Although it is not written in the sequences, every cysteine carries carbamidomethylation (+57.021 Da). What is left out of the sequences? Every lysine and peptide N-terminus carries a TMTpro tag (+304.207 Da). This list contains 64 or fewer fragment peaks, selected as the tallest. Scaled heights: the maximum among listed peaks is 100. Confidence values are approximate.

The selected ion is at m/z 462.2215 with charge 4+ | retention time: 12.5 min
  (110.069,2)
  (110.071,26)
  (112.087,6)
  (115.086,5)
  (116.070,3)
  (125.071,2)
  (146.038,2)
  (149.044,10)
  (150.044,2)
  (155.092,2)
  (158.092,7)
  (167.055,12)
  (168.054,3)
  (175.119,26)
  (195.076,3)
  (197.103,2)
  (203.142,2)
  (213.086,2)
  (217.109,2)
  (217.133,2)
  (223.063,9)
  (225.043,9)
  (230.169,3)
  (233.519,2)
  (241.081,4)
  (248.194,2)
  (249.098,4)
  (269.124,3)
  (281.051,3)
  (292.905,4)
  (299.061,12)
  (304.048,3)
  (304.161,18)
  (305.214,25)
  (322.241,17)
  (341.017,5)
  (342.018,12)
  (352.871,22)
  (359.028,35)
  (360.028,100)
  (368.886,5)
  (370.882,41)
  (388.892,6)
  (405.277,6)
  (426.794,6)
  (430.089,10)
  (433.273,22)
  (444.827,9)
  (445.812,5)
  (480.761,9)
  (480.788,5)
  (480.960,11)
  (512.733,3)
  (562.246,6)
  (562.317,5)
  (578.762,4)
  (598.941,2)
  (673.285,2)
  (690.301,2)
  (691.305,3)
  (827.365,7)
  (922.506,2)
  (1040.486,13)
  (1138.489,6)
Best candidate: QEEDGRHQEEER [0.99]
PTMs: only the fixed ones; Chemical formula: C67[13C]7H117N23[15N]2O30; Calculated mass: 1844.8574 Da; Precursor mass error: -0.3 ppm; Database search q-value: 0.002; Protein match: Afadin (Afdn, Q9QZQ1); Observed mass: 1844.857 Da; Order not shown by the fragments: E3-D4, G5-R6
Ion assignments:
  (110.069,2) (none)
  (110.071,26) (imm H)
  (112.087,6) (imm R-NH3)
  (115.086,5) (none)
  (116.070,3) (none)
  (125.071,2) (none)
  (146.038,2) (none)
  (149.044,10) (none)
  (150.044,2) (none)
  (155.092,2) (none)
  (158.092,7) (y(1)-NH3)
  (167.055,12) (none)
  (168.054,3) (none)
  (175.119,26) (y(1))
  (195.076,3) (none)
  (197.103,2) (none)
  (203.142,2) (none)
  (213.086,2) (none)
  (217.109,2) (y(3)++)
  (217.133,2) (none)
  (223.063,9) (none)
  (225.043,9) (none)
  (230.169,3) (none)
  (233.519,2) (none)
  (241.081,4) (none)
  (248.194,2) (none)
  (249.098,4) (none)
  (269.124,3) (none)
  (281.051,3) (none)
  (292.905,4) (none)
  (299.061,12) (none)
  (304.048,3) (none)
  (304.161,18) (y(2))
  (305.214,25) (cleaved tag)
  (322.241,17) (none)
  (341.017,5) (none)
  (342.018,12) (none)
  (352.871,22) (none)
  (359.028,35) (none)
  (360.028,100) (none)
  (368.886,5) (none)
  (370.882,41) (none)
  (388.892,6) (none)
  (405.277,6) (a(1))
  (426.794,6) (none)
  (430.089,10) (none)
  (433.273,22) (b(1))
  (444.827,9) (none)
  (445.812,5) (none)
  (480.761,9) (none)
  (480.788,5) (none)
  (480.960,11) (none)
  (512.733,3) (none)
  (562.246,6) (y(4))
  (562.317,5) (b(2))
  (578.762,4) (none)
  (598.941,2) (none)
  (673.285,2) (y(5)-NH3)
  (690.301,2) (y(5))
  (691.305,3) (none)
  (827.365,7) (y(6))
  (922.506,2) (none)
  (1040.486,13) (y(8))
  (1138.489,6) (y(9)-NH3)

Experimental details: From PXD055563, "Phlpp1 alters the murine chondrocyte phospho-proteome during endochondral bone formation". The sample analysed here came from Mus musculus. Sample conditions: material: chondrocytes; extract: total protein (unenriched); fraction: 08. enzyme=trypsin. The data come from Orbitrap Fusion Lumos.